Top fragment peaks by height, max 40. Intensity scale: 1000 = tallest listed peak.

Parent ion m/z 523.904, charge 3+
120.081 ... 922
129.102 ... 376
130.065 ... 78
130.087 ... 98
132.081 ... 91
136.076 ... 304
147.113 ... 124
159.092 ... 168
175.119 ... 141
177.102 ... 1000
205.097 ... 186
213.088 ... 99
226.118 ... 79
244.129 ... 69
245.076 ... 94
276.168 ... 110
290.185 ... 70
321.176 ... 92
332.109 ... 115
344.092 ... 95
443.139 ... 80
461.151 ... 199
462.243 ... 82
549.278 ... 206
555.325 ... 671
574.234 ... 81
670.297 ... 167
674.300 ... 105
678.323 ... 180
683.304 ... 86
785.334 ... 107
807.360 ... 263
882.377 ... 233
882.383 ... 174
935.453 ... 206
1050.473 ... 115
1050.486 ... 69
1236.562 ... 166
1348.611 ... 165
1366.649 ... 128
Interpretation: GFEWDKEESWTR (prob. 0.99)
Calculated mass: 1568.6896 Da
Intensity explained: 51%
Bond coverage: 10 of 11
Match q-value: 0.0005
Protein match: DUF6699 domain-containing protein (BJF96_g31, A0A2J8EHD7)
Residues: 132-143
Organism: Verticillium dahliae
Fragment ions: 175.12: y1, 276.17: y2, 462.24: y3, 549.28: y4, 678.32: y5, 807.36: y6, 935.45: y7, 1050.49: y8, 1236.56: y9, 683.30: y10(2+), 205.10: b2, 674.30: y10-H2O(2+), 177.10: a2, 244.13: internal DK, 120.08: imm(F), 159.09: imm(W)

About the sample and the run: Origin (species): Verticillium dahliae JR2. The proteins were cleaved with trypsin. The mass spectrometer was Q Exactive HF. The peak lists were processed by MaxQuant, which moves fragments of known charge to their 1+ m/z.